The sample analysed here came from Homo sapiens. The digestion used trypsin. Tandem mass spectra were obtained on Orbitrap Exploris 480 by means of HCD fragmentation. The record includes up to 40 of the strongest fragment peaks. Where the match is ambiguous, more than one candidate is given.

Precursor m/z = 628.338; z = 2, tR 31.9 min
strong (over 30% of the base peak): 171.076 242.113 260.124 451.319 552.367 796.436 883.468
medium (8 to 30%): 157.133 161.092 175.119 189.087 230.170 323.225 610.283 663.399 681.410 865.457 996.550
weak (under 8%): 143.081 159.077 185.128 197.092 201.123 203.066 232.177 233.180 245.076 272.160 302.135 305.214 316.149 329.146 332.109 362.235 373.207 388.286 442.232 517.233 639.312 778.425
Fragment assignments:
* 451.319 = y1 +K(tmtpro)
* 552.367 = y2 +T
* 681.410 = y3 +E
* 796.436 = y4 +D
* 883.468 = y5 +S
* 996.550 = y6 +L
* 189.087 = b2 +TS
* 260.124 = b3 +A
* 373.207 = b4 +L
* 663.399 = y3-H2O
* 778.425 = y4-H2O
* 865.457 = y5-H2O
* 171.076 = b2-H2O
* 242.113 = b3-H2O
* 161.092 = a2
* 157.133 = int(AL-CO)
* 159.077 = int(SA)
* 185.128 = int(AL)
* 201.123 = int(LS)
* 203.066 = int(SD)
* 245.076 = int(DE)
* 272.160 = int(SAL)
* 316.149 = int(LSD)
* 332.109 = int(SDE)
* 305.214 = intact tag
Ranking:
1. TSALSDETK(tmtpro) | near certain, 99%
Mods: a TMTpro tag on K9
Elemental formula: C46[13C]7H91N11[15N]2O21
Calculated mass: 1254.6628 Da
Backbone bonds with an ion: 7 of 8
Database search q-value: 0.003
From protein: DNA-dependent protein kinase catalytic subunit (PRKDC, P78527)
Precursor neutral mass: 1254.661 Da
Order taken from the database: T1-S2